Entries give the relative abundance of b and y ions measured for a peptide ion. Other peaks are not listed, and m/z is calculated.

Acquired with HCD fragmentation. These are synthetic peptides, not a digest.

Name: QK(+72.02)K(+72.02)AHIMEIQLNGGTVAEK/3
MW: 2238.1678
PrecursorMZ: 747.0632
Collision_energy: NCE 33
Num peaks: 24
147.113 261 y1
276.155 193 y2
329.182 225 b2
347.193 492 y3
369.201 49 b5^2
388.201 15 y8^2
425.743 32 b6^2
446.261 186 y4
508.772 32 y10^2
529.298 57 b3
547.309 95 y5
555.784 232 b8^2
565.314 40 y11^2
600.335 20 b4
604.330 152 y6
612.326 86 b9^2
661.352 604 y7
676.356 113 b10^2
695.356 18 y13^2
737.394 56 b5
775.394 999 y8
789.919 20 b12^2
850.478 52 b6
888.479 389 y9

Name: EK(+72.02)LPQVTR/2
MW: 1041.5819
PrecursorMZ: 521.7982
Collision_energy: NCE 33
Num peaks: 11
175.119 50 y1
276.167 45 y2
300.677 209 y5^2
330.166 196 b2
357.219 21 y6^2
375.235 51 y3
443.250 49 b3
503.294 69 y4
600.346 999 y5
713.430 315 y6
913.547 7 y7

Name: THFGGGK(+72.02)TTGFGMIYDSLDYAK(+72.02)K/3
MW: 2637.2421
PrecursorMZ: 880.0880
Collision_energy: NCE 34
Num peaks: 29
147.113 310 y1
239.114 432 b2
347.229 877 y2
386.182 212 b3
418.266 473 y3
443.204 69 b4
508.743 40 b10^2
557.247 112 b6
581.329 438 y4
610.788 102 b12^2
696.356 434 y5
757.363 285 b7
809.440 165 y6
814.382 61 b15^2
840.403 134 y14^2
858.410 131 b8
896.472 577 y7
941.451 111 y16^2
959.458 147 b9
1011.499 645 y8
1016.480 257 b10
1163.548 126 b11
1174.563 999 y9
1220.569 642 b12
1287.647 222 y10
1351.610 467 b13
1418.687 59 y11
1464.694 54 b14
1475.709 98 y12

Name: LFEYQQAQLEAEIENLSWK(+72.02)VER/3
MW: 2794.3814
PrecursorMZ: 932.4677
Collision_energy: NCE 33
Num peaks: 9
175.119 999 y1
261.160 197 b2
304.162 158 y2
403.230 190 y3
603.346 161 y4
789.425 236 y5
876.457 437 y6
1103.584 179 y8
1232.627 270 y9

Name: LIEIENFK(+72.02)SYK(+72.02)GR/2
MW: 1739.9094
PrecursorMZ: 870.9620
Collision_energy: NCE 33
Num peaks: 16
175.119 328 y1
227.175 778 b2
232.140 285 y2
356.218 596 b3
432.257 158 y3
469.302 35 b4
595.320 238 y4
598.345 39 b5
682.352 655 y5
859.456 43 b7
882.468 660 y6
1029.536 441 y7
1143.579 924 y8
1272.622 999 y9
1385.706 516 y10
1514.749 482 y11

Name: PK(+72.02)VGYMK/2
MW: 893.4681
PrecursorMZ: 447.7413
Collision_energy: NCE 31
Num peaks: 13
147.113 999 y1
278.153 251 y2
298.176 570 b2
374.689 27 b6^2
397.245 222 b3
399.215 15 y6^2
441.217 104 y3
454.266 225 b4
498.238 220 y4
597.307 452 y5
617.329 348 b5
748.370 93 b6
797.423 257 y6

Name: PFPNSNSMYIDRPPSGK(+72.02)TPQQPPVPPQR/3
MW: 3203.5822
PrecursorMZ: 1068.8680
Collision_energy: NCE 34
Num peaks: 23
175.119 391 y1
245.128 346 b2
395.732 245 y7^2
497.283 600 y4
572.317 92 y10^2
693.404 111 y6
790.457 999 y7
891.979 123 y16^2
918.516 127 y8
970.029 856 y17^2
1027.542 283 y18^2
1046.574 64 y9
1084.085 338 y19^2
1143.627 500 y10
1165.616 557 y20^2
1231.136 451 y21^2
1244.675 115 y11
1274.652 482 y22^2
1331.674 293 y23^2
1375.190 553 y24^2
1432.211 334 y25^2
1480.738 904 y26^2
1782.950 149 y16